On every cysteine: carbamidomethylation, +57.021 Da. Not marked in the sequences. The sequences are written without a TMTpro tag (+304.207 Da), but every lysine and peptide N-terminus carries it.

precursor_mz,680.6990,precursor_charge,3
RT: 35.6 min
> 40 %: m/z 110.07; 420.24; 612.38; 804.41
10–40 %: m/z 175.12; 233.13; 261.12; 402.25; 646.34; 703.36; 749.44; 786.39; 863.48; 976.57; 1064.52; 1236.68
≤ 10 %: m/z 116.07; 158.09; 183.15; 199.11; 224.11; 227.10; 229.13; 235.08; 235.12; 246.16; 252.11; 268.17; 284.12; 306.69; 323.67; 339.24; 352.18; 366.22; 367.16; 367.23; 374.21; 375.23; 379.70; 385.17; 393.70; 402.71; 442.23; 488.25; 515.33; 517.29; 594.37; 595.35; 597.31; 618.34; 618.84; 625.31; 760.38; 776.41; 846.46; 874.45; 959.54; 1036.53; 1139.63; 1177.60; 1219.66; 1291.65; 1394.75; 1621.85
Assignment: DPEGTPYINHPIGVAR, firm, 99%
PTMs: only the fixed ones | Chemical formula: C85[13C]7H143N23[15N]2O27 | Theoretical neutral mass: 2039.0761 Da | Precursor mass error: -0.4 ppm | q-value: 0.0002 | Taxon: Homo sapiens | Measured neutral mass: 2039.075 Da | Residues the ladder does not order: G13-V14
Assigned peaks: [(175.12, "y1 +R"), (246.16, "y2 +A"), (402.25, "y4 +GV"), (515.33, "y5 +I"), (612.38, "y6 +P"), (306.69, "y6 2+"), (749.44, "y7 +H"), (375.23, "y7 2+"), (863.48, "y8 +N"), (976.57, "y9 +I"), (1139.63, "y10 +Y"), (1236.68, "y11 +P"), (618.84, "y11 2+"), (1394.75, "y13 +GT"), (420.24, "b1 +D"), (517.29, "b2 +P"), (646.34, "b3 +E"), (703.36, "b4 +G"), (804.41, "b5 +T"), (1064.52, "b7 +PY"), (1177.60, "b8 +I"), (1291.65, "b9 +N"), (158.09, "y1-NH3"), (229.13, "y2-NH3"), (595.35, "y6-NH3"), (846.46, "y8-NH3"), (959.54, "y9-NH3"), (1219.66, "y11-NH3"), (786.39, "b5-H2O"), (618.34, "a3"), (776.41, "a5"), (1036.53, "a7"), (199.11, "int(TP)"), (224.11, "int(NH-CO)"), (227.10, "int(PE)"), (233.13, "int(PY-CO)"), (235.12, "int(HP)"), (252.11, "int(NH)"), (261.12, "int(PY)"), (268.17, "int(PIG)"), (284.12, "int(PEG)"), (367.23, "int(PIGV)"), (374.21, "int(PYI)"), (385.17, "int(PEGT)"), (488.25, "int(PYIN)"), (625.31, "int(PYINH)"), (110.07, "imm. H")]

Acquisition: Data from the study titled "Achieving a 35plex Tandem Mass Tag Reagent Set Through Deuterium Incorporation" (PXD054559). The sample was taken from Homo sapiens. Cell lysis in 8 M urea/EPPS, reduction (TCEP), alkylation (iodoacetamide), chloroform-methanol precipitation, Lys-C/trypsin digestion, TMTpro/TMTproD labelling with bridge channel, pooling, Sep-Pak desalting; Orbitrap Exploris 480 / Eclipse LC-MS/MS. Experimental condition: material: cells. The protein sample was treated with trypsin for digestion. Fragmentation | HCD.